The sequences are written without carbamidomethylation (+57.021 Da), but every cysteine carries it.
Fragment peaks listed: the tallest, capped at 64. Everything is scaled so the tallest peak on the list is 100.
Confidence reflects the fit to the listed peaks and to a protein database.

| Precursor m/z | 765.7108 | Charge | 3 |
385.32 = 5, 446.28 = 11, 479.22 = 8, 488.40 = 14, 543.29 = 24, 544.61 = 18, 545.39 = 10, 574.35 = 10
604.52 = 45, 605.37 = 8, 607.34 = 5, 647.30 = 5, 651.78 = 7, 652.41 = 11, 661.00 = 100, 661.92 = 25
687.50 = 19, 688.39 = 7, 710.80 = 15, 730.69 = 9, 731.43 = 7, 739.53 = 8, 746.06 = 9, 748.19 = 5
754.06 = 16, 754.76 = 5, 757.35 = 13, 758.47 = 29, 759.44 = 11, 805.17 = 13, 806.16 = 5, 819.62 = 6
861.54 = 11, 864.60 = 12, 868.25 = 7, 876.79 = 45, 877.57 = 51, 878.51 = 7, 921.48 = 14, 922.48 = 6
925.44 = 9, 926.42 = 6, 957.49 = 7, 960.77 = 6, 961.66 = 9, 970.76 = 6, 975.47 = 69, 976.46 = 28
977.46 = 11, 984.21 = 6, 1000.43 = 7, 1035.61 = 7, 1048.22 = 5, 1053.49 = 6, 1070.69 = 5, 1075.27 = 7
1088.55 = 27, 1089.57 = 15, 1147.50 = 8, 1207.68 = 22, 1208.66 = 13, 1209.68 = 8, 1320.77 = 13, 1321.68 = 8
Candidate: SLQDVDM(ox)AVIN(deam)GNYALQADLK (good, 95%)
Mods: oxidation on M7 and deamidation on N11
Formula: C98H159N25O36S
Precursor mass error: +0.2 ppm
Bond coverage: 15 of 20
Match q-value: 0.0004
Stretches of unproven order: S1-L2, D4-V5, N11-G12, A18-L20
Ion assignments: y4 (446.28) | b9(2+) (488.40) | b5 (543.29) | b10(2+) (544.61) | y5 (574.35) | y11(2+) (604.52) | y12(2+) (661.00) | y6 (687.50) | y6 M+1 (688.39) | y13(2+) (710.80) | y14(2+) (746.06) | y7 (758.47) | y7 M+1 (759.44) | b15(2+) or b7 (805.17) | y15(2+) (819.62) | b16(2+) (861.54) | y16(2+) (876.79) | y8 (921.48) | y8 M+1 (922.48) | b17(2+) (925.44) | b9-H2O (957.49) | b9 (975.47) | b9 M+1 (976.46) | y18(2+) (984.21) | y9 (1035.61) | y19(2+) (1048.22) | b20(2+) (1075.27) | b10 (1088.55) | b10 M+1 (1089.57) | y11 (1207.68) | y11 M+1 (1208.66) | y12 (1320.77) | y12 M+1 (1321.68)

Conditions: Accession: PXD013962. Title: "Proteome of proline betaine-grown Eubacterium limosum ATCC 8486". The sample was taken from Eubacterium limosum. The sample: strain: ATCC 8486; material: cells; medium: defined medium with 50 mM proline betaine; treatment: growth substrate proline betaine. Digestion of the proteins employed trypsin. These spectra were measured on Orbitrap Fusion. Fragment tolerance: 0.5 m/z.